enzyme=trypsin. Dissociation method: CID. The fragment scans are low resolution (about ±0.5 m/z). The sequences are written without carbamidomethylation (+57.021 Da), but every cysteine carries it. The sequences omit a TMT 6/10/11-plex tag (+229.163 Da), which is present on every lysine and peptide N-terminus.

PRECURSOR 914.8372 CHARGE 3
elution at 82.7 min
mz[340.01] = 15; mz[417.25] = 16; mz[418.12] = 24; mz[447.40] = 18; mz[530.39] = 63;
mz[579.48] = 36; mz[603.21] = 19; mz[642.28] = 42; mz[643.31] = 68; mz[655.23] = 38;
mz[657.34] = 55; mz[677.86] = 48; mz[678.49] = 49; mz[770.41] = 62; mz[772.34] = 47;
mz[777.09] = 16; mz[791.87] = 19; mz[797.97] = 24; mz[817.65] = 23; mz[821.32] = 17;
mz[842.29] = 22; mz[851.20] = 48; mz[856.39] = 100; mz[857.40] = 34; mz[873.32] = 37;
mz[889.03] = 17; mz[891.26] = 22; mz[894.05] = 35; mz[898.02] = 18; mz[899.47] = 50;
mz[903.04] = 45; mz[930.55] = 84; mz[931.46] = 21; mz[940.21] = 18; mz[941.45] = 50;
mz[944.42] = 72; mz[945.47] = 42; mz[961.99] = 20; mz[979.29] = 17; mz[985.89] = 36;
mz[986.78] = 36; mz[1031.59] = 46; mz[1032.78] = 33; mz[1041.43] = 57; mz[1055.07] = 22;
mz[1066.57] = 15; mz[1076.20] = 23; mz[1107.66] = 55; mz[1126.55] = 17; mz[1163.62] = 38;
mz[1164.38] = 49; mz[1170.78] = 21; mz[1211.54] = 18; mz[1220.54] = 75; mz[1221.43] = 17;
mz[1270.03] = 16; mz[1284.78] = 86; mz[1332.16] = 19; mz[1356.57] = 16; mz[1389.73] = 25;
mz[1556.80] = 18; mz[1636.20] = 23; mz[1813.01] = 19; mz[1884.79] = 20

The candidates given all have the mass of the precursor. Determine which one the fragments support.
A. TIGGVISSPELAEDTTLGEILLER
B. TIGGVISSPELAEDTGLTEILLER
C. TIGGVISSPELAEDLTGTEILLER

Which one? C, TIGGVISSPELAEDLTGTEILLER.

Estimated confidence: near certain
Explained peaks:
417.25	y3
530.39	y4
643.31	y5
657.34	b5
677.86	b12++
770.41	b6
772.34	y6
842.29	y15-H2O++
851.20	y15++
856.39	b15++
873.32	y7
898.02	b16-H2O++
930.55	y8
931.46	y8 iso1
944.42	b8
945.47	b8 iso1
985.89	b18++
1031.59	y9
1032.78	y9 iso1
1041.43	b9
1126.55	y10-H2O
1163.62	b21++
1170.78	b10
1211.54	b22-H2O++ or b22-NH3++
1220.54	b22++
1284.78	b23++
1813.01	b16